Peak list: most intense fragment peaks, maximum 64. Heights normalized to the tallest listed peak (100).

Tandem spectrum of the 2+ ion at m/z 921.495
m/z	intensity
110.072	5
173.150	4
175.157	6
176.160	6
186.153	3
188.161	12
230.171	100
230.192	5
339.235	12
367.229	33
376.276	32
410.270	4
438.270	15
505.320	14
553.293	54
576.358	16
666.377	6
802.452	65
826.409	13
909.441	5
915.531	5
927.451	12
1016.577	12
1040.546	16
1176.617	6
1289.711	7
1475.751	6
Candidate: [TMT6plex]-HADLC[Carbamidomethyl]TLPEAEK[TMT6plex]
Certainty: 99%
Could also be: none found
Modifications: a TMT 6/10/11-plex tag on the N-terminus, carbamidomethylation on C5 and a TMT 6/10/11-plex tag on K12; Molecular formula: C74[13C]8H134N18[15N]2O25S; Calculated mass: 1840.9759 Da; Intensity explained: 92%; From protein: Albumin (ALB, P49064); Position in protein: 534-545; Taxon: Felis catus; Precursor neutral mass: 1840.975 Da; Peptide ends: one end was not made by the enzyme
Explained peaks:
m/z 376.276: y1
m/z 505.320: y2
m/z 576.358: y3
m/z 802.452: y5
m/z 915.531: y6
m/z 1016.577: y7
m/z 1176.617: y8
m/z 1289.711: y9
m/z 1475.751: y11
m/z 367.229: b1
m/z 438.270: b2
m/z 553.293: b3
m/z 666.377: b4
m/z 826.409: b5
m/z 927.451: b6
m/z 1040.546: b7
m/z 909.441: b6-H2O
m/z 339.235: a1
m/z 410.270: a2
m/z 110.072: imm H
m/z 230.171: intact tag

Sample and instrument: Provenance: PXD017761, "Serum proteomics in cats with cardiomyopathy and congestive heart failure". Organism of origin: Felis catus. Recorded for this sample: material: serum. Peptides were produced with trypsin as the protease. The instrument in this experiment was Q Exactive.